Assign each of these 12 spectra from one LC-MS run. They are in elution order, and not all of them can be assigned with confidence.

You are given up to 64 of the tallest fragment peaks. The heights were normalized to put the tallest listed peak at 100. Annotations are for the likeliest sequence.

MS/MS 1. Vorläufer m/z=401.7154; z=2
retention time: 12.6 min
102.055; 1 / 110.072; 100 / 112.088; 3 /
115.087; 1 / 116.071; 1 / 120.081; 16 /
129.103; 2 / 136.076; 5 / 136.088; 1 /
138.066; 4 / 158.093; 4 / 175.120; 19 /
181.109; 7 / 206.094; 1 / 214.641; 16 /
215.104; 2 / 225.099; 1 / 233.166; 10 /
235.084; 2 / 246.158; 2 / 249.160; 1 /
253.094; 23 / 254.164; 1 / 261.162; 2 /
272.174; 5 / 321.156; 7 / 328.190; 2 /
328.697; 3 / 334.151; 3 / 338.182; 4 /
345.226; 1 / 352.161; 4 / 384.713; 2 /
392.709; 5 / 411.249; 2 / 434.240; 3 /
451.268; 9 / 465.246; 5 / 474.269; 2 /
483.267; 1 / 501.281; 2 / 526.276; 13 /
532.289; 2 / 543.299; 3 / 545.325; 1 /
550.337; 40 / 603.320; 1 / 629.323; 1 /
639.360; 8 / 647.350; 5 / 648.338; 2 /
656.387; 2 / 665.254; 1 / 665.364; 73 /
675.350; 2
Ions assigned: none
First choice: unidentified

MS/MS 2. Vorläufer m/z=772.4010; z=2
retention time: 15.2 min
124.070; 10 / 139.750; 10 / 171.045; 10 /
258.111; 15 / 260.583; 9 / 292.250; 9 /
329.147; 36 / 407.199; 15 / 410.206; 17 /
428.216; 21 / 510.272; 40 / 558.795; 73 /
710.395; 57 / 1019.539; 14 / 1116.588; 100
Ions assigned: none
First choice: no reliable match

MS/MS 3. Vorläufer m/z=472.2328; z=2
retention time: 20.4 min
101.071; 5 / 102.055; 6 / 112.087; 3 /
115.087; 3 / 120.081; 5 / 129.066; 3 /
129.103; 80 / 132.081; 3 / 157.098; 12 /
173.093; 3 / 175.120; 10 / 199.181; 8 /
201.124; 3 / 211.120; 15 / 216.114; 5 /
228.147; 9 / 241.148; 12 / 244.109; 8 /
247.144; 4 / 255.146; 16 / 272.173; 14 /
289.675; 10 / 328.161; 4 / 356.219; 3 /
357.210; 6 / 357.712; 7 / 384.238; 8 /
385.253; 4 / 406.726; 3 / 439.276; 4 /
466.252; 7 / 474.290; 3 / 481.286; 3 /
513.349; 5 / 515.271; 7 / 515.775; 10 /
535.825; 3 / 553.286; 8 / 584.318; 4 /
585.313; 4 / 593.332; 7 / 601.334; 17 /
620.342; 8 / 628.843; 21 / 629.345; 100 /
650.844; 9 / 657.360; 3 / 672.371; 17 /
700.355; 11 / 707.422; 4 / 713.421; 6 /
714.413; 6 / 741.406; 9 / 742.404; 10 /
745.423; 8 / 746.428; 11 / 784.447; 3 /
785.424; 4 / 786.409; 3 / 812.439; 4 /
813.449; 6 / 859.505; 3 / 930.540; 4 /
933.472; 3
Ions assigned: 700.36 (y6); 175.12 (y1); 244.11 (b2); 553.29 (y5); 466.25 (y4); 120.08 (immonium F); 216.11 (a2); 112.09 (immonium R-NH3)
First choice: GWFSPHGR
P(correct): 65%
Competing matches: none found

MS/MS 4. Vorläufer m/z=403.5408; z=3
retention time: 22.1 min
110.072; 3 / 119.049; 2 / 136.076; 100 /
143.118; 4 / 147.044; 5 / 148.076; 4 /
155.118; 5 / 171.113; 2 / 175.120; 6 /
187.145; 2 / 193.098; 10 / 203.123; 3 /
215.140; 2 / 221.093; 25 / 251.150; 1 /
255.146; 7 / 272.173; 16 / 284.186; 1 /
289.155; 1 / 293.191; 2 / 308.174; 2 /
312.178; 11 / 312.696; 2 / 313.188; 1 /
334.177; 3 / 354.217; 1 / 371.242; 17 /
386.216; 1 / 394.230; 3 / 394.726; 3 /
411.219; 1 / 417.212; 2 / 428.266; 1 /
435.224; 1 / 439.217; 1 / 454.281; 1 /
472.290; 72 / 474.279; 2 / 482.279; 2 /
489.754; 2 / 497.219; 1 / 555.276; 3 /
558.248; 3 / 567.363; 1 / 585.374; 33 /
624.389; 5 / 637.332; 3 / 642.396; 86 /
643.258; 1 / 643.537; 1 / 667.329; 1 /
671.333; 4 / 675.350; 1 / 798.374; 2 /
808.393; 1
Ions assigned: 312.18 (y2); 175.12 (y1); 671.33 (y5); 203.12 (a2); 555.28 (y9++); 558.25 (y4); 110.07 (immonium H); 489.75 (y8++); 808.39 (y6)
First choice: VMGLHLMDHR
P(correct): 90%
Competing matches: none found
Further peaks fit a co-eluting peptide: YGLTVPR, 2+, precursor 403.23. Ions: 221.09 (b2); 272.17 (y2); 334.18 (b3); 371.24 (y3); 435.22 (b4); 472.29 (y4); 585.37 (y5); 642.40 (y6)

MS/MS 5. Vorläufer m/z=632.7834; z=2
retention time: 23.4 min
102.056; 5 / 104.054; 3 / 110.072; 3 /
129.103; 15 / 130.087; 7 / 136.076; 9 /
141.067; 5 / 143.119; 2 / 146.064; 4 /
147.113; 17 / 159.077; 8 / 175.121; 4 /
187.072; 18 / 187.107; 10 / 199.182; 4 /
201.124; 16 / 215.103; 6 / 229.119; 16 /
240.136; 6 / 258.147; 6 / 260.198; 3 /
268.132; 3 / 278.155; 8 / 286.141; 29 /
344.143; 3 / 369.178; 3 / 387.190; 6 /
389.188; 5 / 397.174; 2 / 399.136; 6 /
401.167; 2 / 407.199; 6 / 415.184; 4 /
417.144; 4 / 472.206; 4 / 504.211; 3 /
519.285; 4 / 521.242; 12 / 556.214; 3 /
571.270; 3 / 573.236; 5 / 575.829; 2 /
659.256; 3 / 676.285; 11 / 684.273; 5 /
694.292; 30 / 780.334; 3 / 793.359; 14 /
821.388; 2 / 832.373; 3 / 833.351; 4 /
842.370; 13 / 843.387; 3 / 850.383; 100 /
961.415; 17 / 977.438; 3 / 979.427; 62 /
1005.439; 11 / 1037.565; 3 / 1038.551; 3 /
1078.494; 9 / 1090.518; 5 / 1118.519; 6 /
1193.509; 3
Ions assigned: 694.29 (y5); 201.12 (a2); 229.12 (b2); 793.36 (y6); 676.29 (y5-H2O); 102.06 (immonium E); 472.21 (b4); 175.12 (y1); 344.14 (b3); 104.05 (immonium M); 571.27 (b5); 397.17 (y6++)
First choice: DIDQVM(+15.99)EDQR
P(correct): 25%
Competing matches: none found

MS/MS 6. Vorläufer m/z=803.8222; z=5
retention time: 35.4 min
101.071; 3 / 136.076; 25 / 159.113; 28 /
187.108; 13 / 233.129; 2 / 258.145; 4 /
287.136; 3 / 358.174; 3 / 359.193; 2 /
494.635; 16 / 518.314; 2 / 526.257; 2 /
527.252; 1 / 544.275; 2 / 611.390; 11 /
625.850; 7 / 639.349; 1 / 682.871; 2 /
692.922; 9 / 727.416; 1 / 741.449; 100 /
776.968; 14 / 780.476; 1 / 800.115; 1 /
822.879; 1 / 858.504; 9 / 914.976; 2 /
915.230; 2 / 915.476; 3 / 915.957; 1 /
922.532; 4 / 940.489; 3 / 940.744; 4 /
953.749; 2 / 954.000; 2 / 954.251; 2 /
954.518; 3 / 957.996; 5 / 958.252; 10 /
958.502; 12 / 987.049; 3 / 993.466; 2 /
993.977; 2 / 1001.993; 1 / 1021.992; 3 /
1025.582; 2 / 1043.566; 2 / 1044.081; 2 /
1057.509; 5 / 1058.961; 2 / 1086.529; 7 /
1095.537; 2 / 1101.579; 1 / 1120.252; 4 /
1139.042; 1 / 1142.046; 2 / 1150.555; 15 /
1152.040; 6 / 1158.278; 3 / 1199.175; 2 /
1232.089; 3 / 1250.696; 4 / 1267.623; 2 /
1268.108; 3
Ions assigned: 159.11 (a2); 136.08 (immonium Y); 1150.56 (b21++); 187.11 (b2); 1086.53 (b20++); 1120.25 (y29+++); 258.15 (b3); 358.17 (internal-ATNA); 1232.09 (b22++); 1021.99 (b19++); 287.14 (internal-ATN); 101.07 (immonium Q); 526.26 (b6-H2O); 1142.05 (b21-NH3++); 1043.57 (y18++); 544.28 (b6); 359.19 (b4); 527.25 (b6-NH3); 780.48 (y7); 639.35 (b7-H2O)
First choice: SVATNALGEDYMKTHPDVLEQYAPYGLTK(+42.01)PIPANLR
P(correct): 90%
Competing matches: none found

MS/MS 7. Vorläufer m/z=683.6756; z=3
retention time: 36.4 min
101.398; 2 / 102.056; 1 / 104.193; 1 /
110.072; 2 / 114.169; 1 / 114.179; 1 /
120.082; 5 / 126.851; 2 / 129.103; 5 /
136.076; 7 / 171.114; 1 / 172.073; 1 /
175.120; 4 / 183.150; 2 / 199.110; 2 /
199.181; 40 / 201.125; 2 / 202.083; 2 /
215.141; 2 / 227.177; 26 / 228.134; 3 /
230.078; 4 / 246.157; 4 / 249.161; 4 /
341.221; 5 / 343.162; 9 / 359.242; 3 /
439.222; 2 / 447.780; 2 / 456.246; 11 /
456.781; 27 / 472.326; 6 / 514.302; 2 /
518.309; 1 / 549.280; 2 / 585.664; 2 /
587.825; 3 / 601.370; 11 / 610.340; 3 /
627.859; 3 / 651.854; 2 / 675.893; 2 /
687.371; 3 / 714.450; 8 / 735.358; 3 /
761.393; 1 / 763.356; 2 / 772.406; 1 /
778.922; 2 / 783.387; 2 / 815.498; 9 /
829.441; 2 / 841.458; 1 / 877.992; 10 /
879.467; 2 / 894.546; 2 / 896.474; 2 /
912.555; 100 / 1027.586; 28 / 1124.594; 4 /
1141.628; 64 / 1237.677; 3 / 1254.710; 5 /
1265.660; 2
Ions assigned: none
First choice: unassigned
Several fragments fit a peptide of similar m/z: ILNDPTLELLAR, 2+, precursor 684.40. Ions: 175.12 (y1); 227.18 (b2); 246.16 (y2); 341.22 (b3); 359.24 (y3); 456.25 (b4); 472.33 (y4); 601.37 (y5); 714.45 (y6); 815.50 (y7); 896.47 (b8); 912.56 (y8); 1141.63 (y10); 1254.71 (y11)

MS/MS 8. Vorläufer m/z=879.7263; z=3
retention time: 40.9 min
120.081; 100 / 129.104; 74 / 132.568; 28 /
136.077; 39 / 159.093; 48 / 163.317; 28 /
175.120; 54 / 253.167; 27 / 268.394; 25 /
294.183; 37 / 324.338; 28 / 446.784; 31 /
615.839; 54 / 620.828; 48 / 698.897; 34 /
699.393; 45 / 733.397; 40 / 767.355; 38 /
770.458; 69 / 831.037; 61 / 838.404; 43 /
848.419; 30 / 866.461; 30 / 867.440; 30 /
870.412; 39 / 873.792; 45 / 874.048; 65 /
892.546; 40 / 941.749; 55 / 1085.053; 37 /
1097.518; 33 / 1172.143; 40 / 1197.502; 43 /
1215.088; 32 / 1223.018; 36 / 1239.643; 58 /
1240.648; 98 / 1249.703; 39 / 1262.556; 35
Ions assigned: none
First choice: unassigned

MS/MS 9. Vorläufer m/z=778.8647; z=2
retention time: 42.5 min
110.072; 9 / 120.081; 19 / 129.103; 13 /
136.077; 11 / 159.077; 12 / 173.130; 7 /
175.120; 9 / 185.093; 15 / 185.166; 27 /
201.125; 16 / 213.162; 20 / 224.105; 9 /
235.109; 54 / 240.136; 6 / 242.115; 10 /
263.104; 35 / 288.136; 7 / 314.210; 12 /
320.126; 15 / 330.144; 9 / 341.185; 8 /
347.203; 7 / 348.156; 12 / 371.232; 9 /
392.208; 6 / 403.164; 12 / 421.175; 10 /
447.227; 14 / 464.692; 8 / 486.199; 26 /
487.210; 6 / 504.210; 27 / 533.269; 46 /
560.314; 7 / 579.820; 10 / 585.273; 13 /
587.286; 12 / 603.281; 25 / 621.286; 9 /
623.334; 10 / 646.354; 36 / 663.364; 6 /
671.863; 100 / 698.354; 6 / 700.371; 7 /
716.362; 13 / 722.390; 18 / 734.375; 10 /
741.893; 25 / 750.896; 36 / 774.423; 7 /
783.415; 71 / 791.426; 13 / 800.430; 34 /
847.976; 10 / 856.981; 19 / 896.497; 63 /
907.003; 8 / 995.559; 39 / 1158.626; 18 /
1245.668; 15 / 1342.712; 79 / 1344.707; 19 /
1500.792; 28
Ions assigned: none
First choice: none found
Several fragments fit a peptide of similar m/z: DFGTTVLVGTPSYVLHLGETAR, 3+, precursor 778.42. Ions: 175.12 (y1); 263.10 (b2); 320.13 (b3); 347.20 (y3); 421.18 (b4); 533.27 (y5); 621.29 (b6); 646.35 (y6); 734.38 (b7); 783.42 (y7); 896.50 (y8); 995.56 (y9); 1158.63 (y10); 1342.71 (y12)

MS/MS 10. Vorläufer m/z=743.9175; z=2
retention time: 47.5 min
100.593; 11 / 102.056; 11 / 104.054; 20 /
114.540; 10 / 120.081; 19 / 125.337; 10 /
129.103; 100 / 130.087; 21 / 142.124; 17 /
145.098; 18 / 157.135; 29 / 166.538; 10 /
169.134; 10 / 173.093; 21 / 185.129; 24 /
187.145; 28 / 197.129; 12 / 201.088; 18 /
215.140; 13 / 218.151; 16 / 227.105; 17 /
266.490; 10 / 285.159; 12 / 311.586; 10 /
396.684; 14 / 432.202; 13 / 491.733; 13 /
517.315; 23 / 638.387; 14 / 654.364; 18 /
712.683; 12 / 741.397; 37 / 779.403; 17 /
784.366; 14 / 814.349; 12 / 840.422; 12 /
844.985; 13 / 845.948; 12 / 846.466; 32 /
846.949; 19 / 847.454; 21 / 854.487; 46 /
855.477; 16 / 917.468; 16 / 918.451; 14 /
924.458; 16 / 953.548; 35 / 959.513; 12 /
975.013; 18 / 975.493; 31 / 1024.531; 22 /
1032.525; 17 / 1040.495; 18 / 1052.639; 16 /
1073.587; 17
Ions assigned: none
First choice: not identified

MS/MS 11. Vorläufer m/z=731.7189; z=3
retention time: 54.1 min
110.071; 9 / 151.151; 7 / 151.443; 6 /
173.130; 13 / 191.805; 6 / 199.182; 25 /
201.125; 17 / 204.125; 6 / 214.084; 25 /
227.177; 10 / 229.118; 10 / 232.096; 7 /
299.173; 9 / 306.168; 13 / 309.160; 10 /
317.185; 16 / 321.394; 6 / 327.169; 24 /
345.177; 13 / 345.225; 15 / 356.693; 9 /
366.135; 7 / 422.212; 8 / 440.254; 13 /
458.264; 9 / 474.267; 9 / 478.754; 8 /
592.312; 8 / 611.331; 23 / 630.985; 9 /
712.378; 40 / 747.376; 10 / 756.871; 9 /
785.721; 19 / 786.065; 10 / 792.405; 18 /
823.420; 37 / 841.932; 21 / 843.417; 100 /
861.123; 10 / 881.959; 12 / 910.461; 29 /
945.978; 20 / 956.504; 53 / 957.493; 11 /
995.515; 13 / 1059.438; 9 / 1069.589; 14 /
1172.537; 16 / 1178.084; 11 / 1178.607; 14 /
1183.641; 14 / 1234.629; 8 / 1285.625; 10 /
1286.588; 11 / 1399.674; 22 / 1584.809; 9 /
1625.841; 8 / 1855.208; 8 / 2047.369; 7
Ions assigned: 843.42 (y6); 956.50 (y7); 712.38 (y5); 199.18 (a2); 227.18 (b2); 356.69 (y5++); 422.21 (y6++); 478.75 (y7++)
First choice: LLSSSIEFSAAMLMLYFNR
P(correct): 50%
Competing matches: none found
Further peaks fit a co-eluting peptide: GSSLLIDSYVAHVGDDINLIMTHELGR, 4+, precursor 732.13. Ions: 345.18 (b4); 345.23 (y3); 458.26 (b5); 474.27 (y4); 611.33 (y5); 1069.59 (y9)

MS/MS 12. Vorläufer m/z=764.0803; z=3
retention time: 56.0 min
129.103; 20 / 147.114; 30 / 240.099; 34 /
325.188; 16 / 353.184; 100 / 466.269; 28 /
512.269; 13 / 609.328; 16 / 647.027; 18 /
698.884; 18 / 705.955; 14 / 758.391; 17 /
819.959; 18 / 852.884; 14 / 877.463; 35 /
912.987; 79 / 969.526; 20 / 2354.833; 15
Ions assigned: 353.18 (b3); 912.99 (y16++); 877.46 (y15++); 240.10 (b2); 147.11 (y1); 466.27 (b4); 129.10 (y1-H2O); 969.53 (y17++); 609.33 (b11-NH3++); 325.19 (a3)
First choice: (-17.03)-QQLLAGIEK(+42.01)EVQHEAALM(+15.99)IK
P(correct): 90%
Competing matches: none found

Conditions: The sample was taken from Desulfofundulus sp. TPOSR. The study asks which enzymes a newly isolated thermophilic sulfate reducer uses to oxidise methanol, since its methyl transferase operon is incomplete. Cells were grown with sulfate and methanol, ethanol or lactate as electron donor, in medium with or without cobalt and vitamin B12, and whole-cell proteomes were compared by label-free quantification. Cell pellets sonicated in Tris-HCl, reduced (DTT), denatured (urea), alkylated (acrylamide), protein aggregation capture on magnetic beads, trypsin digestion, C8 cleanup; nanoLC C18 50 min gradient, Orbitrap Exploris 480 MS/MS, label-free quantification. Sample details: strain: TPOSR (DSM 110707); genome: GCF_011393055.1; material: cells; treatment: lactate (20 mM) as electron donor; time: mid-exponential phase. The protease here was trypsin. Tandem mass spectra were obtained on Orbitrap Exploris 480 by means of HCD fragmentation.